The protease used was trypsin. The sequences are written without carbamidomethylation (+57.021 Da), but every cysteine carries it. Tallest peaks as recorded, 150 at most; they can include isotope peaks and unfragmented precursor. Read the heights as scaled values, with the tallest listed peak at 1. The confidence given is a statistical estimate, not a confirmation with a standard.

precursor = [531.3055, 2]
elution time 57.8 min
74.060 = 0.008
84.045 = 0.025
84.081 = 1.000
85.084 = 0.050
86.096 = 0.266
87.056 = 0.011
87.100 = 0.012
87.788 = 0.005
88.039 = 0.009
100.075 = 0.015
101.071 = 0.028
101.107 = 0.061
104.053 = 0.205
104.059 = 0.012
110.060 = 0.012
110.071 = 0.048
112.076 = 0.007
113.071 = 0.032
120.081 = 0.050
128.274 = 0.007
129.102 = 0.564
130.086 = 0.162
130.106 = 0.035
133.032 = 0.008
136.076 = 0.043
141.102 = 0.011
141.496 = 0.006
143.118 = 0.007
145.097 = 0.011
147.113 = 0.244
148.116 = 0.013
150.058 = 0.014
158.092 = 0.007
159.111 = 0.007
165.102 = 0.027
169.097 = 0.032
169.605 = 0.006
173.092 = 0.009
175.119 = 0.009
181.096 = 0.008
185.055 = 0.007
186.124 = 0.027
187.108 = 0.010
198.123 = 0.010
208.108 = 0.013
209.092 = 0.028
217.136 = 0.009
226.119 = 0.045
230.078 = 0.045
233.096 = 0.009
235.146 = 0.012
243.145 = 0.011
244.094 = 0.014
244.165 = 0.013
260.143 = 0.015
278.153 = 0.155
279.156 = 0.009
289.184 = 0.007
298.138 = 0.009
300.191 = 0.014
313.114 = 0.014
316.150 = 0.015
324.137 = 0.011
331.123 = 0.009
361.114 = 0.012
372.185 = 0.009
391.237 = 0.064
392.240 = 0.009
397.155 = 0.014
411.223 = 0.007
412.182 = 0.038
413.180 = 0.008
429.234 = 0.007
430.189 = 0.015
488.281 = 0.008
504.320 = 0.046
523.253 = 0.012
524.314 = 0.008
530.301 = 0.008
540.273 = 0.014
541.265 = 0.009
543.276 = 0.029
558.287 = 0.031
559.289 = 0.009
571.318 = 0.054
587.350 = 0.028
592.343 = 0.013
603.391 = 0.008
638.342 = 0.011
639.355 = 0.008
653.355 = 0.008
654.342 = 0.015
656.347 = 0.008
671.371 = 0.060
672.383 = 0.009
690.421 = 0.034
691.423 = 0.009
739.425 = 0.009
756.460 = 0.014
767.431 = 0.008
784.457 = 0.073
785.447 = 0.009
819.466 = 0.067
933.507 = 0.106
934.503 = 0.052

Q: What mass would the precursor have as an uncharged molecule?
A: Neutral mass = 2 × (m/z − 1.00728) = 1060.596 Da.

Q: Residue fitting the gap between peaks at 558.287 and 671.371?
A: With a residue mass of 113.084, leucine or isoleucine (L/I) matches the gap of 113.084.

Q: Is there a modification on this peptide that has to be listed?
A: No, none.

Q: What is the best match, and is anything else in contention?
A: KNESVLLMK
Conf.: secure, 99%

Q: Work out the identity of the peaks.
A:
- imm E-H2O, 84.045
- imm K-NH3, 84.081
- imm K-NH3 13C, 85.084
- imm L/I, 86.096
- imm N, 87.056
- imm L/I 13C, 87.100
- a(1), 101.107
- imm M, 104.053
- y(1)-H2O, 129.102
- y(1)-NH3, 130.086
- y(1)-H2O 13C, 130.106
- y(1), 147.113
- y(1) 13C, 148.116
- internal SV-CO, 159.111
- internal SV-H2O, 169.097
- internal SV, 187.108
- b(2)-NH3, 226.119
- b(2), 243.145
- internal NE, 244.094
- y(2)-H2O, 260.143
- y(2), 278.153
- y(2) 13C, 279.156
- internal ESV-H2O, 298.138
- internal SVL, 300.191
- internal NES-H2O, 313.114
- internal ESV, 316.150
- internal NES, 331.123
- b(3), 372.185
- y(3), 391.237
- y(3) 13C, 392.240
- internal ESVL, 429.234
- internal NESV, 430.189
- y(4), 504.320
- b(5)-H2O, 540.273
- b(5)-NH3, 541.265
- b(5), 558.287
- b(5) 13C, 559.289
- y(5), 603.391
- b(6)-H2O, 653.355
- b(6)-NH3, 654.342
- b(6), 671.371
- y(6), 690.421
- y(6) 13C, 691.423
- a(7), 756.460
- b(7)-NH3, 767.431
- b(7), 784.457
- y(7), 819.466
- y(8), 933.507
- y(8) 13C, 934.503